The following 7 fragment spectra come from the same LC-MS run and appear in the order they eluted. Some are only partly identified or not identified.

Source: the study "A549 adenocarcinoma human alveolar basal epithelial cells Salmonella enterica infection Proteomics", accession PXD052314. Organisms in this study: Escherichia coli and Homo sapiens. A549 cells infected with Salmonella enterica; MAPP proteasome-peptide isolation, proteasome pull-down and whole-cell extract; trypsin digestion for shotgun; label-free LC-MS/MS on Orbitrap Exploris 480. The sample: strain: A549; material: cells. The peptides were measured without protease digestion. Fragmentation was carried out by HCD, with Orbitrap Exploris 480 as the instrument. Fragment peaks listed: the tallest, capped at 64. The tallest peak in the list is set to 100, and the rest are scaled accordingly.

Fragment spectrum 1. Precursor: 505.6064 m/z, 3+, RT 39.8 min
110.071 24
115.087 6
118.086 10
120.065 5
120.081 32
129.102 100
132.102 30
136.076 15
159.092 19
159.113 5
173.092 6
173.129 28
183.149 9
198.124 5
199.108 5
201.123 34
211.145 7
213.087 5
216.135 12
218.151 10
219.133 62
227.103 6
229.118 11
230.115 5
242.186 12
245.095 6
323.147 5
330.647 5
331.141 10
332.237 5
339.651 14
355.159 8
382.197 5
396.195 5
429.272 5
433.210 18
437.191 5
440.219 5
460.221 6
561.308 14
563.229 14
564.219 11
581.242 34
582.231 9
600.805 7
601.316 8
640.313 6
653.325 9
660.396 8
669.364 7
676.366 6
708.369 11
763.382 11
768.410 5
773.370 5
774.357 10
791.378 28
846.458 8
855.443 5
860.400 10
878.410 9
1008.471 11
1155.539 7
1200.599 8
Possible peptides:
- VSKPEQWVKPM[Oxidation]AV (highly likely, 90%)
Peak annotations: 118.086 y1, 433.210 y4, 561.308 y5, 846.458 y7, 1200.599 y10, 600.805 y10²⁺, 708.369 y12²⁺, 669.364 b6, 855.443 b7, 159.113 a2, 159.092 W immonium

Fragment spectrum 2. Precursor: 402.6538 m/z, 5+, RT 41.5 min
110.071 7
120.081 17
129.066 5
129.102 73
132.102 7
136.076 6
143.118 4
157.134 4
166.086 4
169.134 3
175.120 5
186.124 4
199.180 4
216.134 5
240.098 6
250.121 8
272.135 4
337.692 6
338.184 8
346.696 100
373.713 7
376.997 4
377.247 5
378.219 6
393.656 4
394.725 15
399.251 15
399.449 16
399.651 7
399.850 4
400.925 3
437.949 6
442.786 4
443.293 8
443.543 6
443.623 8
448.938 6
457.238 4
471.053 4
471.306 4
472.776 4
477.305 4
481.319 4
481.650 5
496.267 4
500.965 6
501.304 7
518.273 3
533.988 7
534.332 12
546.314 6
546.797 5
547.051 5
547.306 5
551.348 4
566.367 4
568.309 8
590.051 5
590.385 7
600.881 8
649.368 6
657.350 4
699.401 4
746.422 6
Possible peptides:
- [Gln->pyro-Glu]-QQSKILKVIRKNLVKKC (about even, 45%)
- [Gln->pyro-Glu]-QQSKILKVIRKNIVKKC (about even, 45%)
Mass alone cannot separate the I and L versions.
Peak annotations (best match): 250.121 y2, 378.219 y3, 551.348 y9²⁺, 600.881 y10²⁺, 400.925 y10³⁺, 443.623 y11³⁺, 481.319 y12³⁺, 240.098 b2, 568.309 b5, 399.251 p-NH3⁵⁺, 399.449 p-NH3⁵⁺ isotope, 399.651 p-NH3⁵⁺ 2nd isotope, 399.850 p-NH3⁵⁺ 3rd isotope, 481.650 y12³⁺ isotope

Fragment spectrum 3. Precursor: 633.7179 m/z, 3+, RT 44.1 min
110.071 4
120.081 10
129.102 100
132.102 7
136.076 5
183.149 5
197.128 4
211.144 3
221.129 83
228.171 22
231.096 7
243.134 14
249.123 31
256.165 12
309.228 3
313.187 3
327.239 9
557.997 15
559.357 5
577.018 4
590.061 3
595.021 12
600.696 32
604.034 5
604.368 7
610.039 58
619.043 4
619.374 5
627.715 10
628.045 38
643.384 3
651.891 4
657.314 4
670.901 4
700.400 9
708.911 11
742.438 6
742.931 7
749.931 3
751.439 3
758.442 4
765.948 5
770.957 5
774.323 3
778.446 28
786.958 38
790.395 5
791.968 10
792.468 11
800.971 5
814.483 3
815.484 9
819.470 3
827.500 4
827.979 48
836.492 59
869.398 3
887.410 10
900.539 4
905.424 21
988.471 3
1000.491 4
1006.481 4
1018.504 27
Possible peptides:
- VKVGVNGFGRIGRLVTRA (highly likely, 90%)
Peak annotations: 559.357 y5, 651.891 y12²⁺, 708.911 y13²⁺, 758.442 y14²⁺, 786.958 y15²⁺, 836.492 y16²⁺, 557.997 y16³⁺, 900.539 y17²⁺, 600.696 y17³⁺, 228.171 b2, 327.239 b3, 670.901 b13²⁺, 827.500 b16²⁺, 643.384 y12-NH3²⁺, 700.400 y13-NH3²⁺, 749.931 y14-NH3²⁺, 778.446 y15-NH3²⁺, 827.979 y16-NH3²⁺, 211.144 b2-NH3, 309.228 b3-H2O, 627.715 p-H2O³⁺, 628.045 p-NH3³⁺, 256.165 VGV internal, 120.081 F immonium

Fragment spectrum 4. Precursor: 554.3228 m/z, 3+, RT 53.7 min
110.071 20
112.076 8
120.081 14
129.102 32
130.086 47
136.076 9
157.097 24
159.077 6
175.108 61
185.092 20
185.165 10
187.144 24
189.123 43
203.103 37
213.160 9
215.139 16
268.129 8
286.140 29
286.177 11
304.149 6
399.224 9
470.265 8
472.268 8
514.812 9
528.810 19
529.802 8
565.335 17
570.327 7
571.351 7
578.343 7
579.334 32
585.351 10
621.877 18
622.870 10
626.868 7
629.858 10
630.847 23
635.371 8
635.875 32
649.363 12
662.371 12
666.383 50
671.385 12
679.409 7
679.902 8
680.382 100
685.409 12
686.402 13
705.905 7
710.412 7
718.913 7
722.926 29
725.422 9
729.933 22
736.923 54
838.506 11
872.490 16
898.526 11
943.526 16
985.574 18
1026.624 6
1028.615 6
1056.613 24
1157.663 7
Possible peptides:
- TTTLAFKFRHGVIVA (almost certain, 99%)
Peak annotations: 189.123 y2, 898.526 y8, 1026.624 y9, 622.870 y11²⁺, 679.409 y12²⁺, 729.933 y13²⁺, 203.103 b2, 304.149 b3, 630.847 b11²⁺, 680.382 b12²⁺, 736.923 b13²⁺, 185.092 b2-H2O, 286.140 b3-H2O, 399.224 b4-H2O, 470.265 b5-H2O, 175.108 a2, 129.102 GV-CO internal, 157.097 GV internal, 185.165 VI-CO internal, 187.144 TL-CO internal, 213.160 VI internal, 215.139 TL internal, 286.177 TLA internal, 110.071 H immonium, 120.081 F immonium

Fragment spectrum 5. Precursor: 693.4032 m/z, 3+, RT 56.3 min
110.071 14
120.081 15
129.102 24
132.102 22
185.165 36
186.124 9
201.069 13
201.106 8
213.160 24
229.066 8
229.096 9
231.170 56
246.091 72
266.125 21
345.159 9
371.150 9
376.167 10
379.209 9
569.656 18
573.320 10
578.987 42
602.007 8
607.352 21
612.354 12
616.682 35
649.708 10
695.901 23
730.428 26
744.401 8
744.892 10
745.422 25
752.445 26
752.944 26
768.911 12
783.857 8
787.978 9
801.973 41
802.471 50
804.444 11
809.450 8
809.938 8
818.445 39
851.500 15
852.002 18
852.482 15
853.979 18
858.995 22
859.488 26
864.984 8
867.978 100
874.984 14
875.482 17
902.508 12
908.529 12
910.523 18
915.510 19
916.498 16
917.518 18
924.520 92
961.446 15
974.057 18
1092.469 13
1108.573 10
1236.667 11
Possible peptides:
- MNVGKARGFFKKGDVVIVL (almost certain, 99%)
Peak annotations: 132.102 y1, 231.170 y2, 246.091 b2, 345.159 b3, 379.209 b7²⁺, 1108.573 b10, 1236.667 b11, 768.911 b14²⁺, 818.445 b15²⁺, 867.978 b16²⁺, 924.520 b17²⁺, 974.057 b18²⁺, 213.160 y2-H2O, 229.066 b2-NH3, 809.938 b15-NH3²⁺, 915.510 b17-H2O²⁺, 120.081 F immonium

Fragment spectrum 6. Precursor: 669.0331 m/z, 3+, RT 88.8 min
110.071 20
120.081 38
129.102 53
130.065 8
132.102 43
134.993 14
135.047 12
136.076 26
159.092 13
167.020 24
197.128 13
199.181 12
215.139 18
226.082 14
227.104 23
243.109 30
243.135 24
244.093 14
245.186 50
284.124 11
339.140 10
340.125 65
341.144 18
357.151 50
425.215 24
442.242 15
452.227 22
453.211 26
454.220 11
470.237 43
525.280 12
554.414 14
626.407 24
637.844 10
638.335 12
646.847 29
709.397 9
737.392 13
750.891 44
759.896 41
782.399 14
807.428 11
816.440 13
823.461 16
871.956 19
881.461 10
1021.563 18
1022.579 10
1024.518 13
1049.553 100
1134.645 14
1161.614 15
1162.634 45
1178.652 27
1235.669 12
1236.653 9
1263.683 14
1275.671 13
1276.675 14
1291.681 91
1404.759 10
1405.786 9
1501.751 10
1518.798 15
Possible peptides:
- QNNLPAVRWVGGPEIELI (almost certain, 99%)
Peak annotations: 132.102 y1, 245.186 y2, 243.109 b2, 357.151 b3, 470.237 b4, 737.392 b7, 1178.652 b10, 1235.669 b11, 646.847 b12²⁺, 1518.798 b14, 759.896 b14²⁺, 816.440 b15²⁺, 226.082 b2-NH3, 339.140 b3-H2O, 340.125 b3-NH3, 452.227 b4-H2O, 453.211 b4-NH3, 1161.614 b10-NH3, 1275.671 b12-NH3, 637.844 b12-H2O²⁺, 1501.751 b14-NH3, 750.891 b14-H2O²⁺, 807.428 b15-H2O²⁺, 871.956 b16-H2O²⁺, 442.242 a4, 709.397 a7, 215.139 EI-CO internal, 227.104 PE internal, 243.135 EI internal, 284.124 GPE internal, 341.144 GGPE internal, 159.092 W immonium, 1276.675 b12-NH3 isotope

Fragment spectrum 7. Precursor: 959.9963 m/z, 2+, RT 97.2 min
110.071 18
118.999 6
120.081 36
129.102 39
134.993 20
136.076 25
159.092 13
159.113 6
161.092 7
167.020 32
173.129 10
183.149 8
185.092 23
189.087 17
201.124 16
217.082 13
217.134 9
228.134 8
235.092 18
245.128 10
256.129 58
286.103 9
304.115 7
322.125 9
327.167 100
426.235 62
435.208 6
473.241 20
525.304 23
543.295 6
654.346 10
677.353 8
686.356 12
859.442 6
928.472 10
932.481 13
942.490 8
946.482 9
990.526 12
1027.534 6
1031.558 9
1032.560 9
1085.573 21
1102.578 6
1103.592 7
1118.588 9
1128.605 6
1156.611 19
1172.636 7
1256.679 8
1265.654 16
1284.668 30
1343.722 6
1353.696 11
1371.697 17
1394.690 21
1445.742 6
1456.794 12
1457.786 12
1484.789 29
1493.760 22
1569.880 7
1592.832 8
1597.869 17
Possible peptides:
- [Acetyl]-AAAAVVEFQRAQSLLSTD (almost certain, 99%)
Peak annotations: 235.092 y2, 322.125 y3, 435.208 y4, 990.526 y9, 1118.588 y10, 1265.654 y11, 1394.690 y12, 1493.760 y13, 1592.832 y14, 185.092 b2, 256.129 b3, 327.167 b4, 426.235 b5, 525.304 b6, 654.346 b7, 1085.573 b10, 543.295 b10²⁺, 1156.611 b11, 1284.668 b12, 1371.697 b13, 686.356 b13²⁺, 1484.789 b14, 1597.869 b15, 217.082 y2-H2O, 304.115 y3-H2O, 859.442 y16-NH3²⁺, 1353.696 b13-H2O, 677.353 b13-H2O²⁺, 228.134 a3, 1256.679 a12, 1456.794 a14, 1569.880 a15, 161.092 ST-CO internal, 173.129 SL-CO internal, 189.087 ST internal, 201.124 SL internal, 120.081 F immonium, 1457.786 a14 isotope